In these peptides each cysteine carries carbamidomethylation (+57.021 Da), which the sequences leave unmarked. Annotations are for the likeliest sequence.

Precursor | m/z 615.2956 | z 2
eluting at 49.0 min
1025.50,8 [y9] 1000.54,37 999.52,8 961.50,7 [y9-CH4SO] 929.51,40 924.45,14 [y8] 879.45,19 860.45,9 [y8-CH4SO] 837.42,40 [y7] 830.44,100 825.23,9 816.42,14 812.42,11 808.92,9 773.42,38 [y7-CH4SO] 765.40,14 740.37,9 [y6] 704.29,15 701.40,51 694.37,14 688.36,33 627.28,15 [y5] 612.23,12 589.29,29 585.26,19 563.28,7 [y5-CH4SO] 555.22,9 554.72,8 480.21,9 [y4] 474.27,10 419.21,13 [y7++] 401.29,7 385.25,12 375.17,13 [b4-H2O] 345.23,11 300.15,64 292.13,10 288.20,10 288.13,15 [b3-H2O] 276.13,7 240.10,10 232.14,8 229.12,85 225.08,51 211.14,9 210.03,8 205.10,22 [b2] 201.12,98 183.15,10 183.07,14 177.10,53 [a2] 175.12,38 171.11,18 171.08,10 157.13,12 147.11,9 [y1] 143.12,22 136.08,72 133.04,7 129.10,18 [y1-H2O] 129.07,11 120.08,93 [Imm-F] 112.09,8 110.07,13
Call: GFTSPLFGEM(ox)K (prob. 99%)
Mods: oxidation on M10; Molecular formula: C56H84N12O17S; Theoretical neutral mass: 1228.5798 Da; Mass error: -2.6 ppm; Share of listed intensity explained: 26%; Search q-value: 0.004; Measured neutral mass: 1228.577 Da; Order not fixed by the main ion series: G1-F2, G8-M10
Probable co-eluting peptide: DLAVEGNEIIR [z=2] - y1 = 175.12 | b2 = 229.12 | y2 = 288.20 | b3 = 300.15 | y3 = 401.29 | y6 = 701.40 | y7 = 830.44 | y8 = 929.51 | y9 = 1000.54

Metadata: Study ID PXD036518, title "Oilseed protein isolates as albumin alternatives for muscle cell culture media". Recorded for this sample: organism: Brassica napus; material: rapeseed protein isolate; extract: alkaline extraction, acid precipitation, soluble at pH 7.2, ultrafiltration 3 kDa. Peptides were produced with trypsin as the protease. Instrument and fragmentation method: Orbitrap Exploris 480, HCD.